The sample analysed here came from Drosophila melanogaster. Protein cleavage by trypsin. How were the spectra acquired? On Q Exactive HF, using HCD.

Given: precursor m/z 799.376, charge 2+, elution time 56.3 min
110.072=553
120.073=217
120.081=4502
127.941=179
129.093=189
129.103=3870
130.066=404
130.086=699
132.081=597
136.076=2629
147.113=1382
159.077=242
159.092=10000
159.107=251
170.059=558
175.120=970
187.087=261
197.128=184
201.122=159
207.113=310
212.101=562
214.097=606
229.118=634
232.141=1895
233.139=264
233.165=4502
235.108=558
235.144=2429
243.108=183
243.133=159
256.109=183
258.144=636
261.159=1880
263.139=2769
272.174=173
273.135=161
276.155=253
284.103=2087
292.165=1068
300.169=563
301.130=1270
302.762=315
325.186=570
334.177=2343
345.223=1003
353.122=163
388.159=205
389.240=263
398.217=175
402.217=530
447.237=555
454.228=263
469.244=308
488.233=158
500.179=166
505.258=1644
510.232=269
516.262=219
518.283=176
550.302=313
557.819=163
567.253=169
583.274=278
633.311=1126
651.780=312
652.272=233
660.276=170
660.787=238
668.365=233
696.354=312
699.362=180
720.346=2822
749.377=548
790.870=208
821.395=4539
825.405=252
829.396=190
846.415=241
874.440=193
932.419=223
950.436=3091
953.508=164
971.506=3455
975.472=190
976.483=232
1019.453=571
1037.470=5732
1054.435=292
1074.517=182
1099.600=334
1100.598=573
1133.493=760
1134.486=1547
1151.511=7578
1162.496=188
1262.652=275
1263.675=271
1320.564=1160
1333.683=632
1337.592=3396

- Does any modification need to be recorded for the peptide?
  Yes; carbamidomethylation on C10.

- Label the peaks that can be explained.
  F immonium: 120.081
W immonium: 159.092
y1: 175.120
y2: 232.141
a2: 233.165
b2: 261.159
internal LW-CO: 272.174
internal WN-CO: 273.135
internal LW: 300.169
internal WN: 301.130
y3: 345.223
internal WNS: 388.159
b3: 447.237
y4-NH3: 488.233
y4: 505.258
y9-H2O^2+: 510.232
y10-H2O^2+: 567.253
y5: 633.311
y11-NH3^2+: 660.787
y6: 720.346
p-NH3^2+: 790.870
y7: 821.395
y8-H2O: 932.419
y8: 950.436
y9-H2O: 1019.453
y9: 1037.470
y10-H2O: 1133.493
y10-NH3: 1134.486
y10: 1151.511
y11-NH3: 1320.564
y11: 1337.592

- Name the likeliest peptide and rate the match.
  FLWNSETSQC(cam)LGR
Assignment confidence: 0.99